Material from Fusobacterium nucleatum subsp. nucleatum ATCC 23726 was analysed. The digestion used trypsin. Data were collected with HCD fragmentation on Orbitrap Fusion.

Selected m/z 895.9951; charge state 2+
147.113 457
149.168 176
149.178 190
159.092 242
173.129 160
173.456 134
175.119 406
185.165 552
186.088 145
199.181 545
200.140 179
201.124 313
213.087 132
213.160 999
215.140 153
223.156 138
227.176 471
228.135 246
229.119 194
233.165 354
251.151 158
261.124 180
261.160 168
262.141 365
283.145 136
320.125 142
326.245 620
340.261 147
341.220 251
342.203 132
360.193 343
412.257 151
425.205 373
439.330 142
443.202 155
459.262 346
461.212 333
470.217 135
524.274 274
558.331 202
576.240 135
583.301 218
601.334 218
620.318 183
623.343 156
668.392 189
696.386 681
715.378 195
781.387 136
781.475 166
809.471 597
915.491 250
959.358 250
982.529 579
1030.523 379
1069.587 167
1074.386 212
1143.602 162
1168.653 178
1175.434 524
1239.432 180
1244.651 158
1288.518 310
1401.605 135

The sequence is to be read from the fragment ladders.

A precursor at m/z 895.9951 with charge 2+ means a neutral mass of 1789.976 Da.

The y series goes from the C-terminus, and its starting value is water plus a proton (19.018):
y1 147.113: +128.095 = K
y2 262.141: +115.028 = D
y3 425.205: +163.064 = Y
y4 524.274: +99.069 = V
y5 623.343: +99.069 = V
y? 982.529: +359.186 = an unresolved gap
Remainder from the last y ion to MH+: 808.45 = an unresolved gap

Take a proton (1.007) as the start and read the b series from the N-terminus:
b2 227.176: +226.169 = maybe L/I + L/I
b3 341.220: +114.044 = N
b4 412.257: +71.037 = A
b6 696.386: +284.129 = a gap that could be F + H
b7 809.471: +113.085 = L/I
b9 1069.587: +260.116 = a gap that could be L/I + M(+15.99), or P + Y
b10 1168.653: +99.066 = V

Partial sequence: (226.169 Da)NA(284.129 Da)L(260.116 Da)VVVYDK. L is written for L/I.

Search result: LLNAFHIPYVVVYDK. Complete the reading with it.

LL weighs 226.168, for the gap of 226.169.
FH weighs 284.127, for the gap of 284.129.
PY weighs 260.116, for the gap of 260.116.
Peptide mass: 1789.977 Da (calculated).

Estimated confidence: 99%
Fragment assignments:
ion	m/z
y1	147.11
y2	262.14
y3	425.21
y4	524.27
y5	623.34
y8	982.53
b2	227.18
b3	341.22
b4	412.26
b6	696.39
b7	809.47
b9	1069.59
b10	1168.65
a2	199.18
a6	668.39
a7	781.48
int(PYV)	360.19
int(PYVV)	459.26
int(NAFH)	470.22
int(PYVVV)	558.33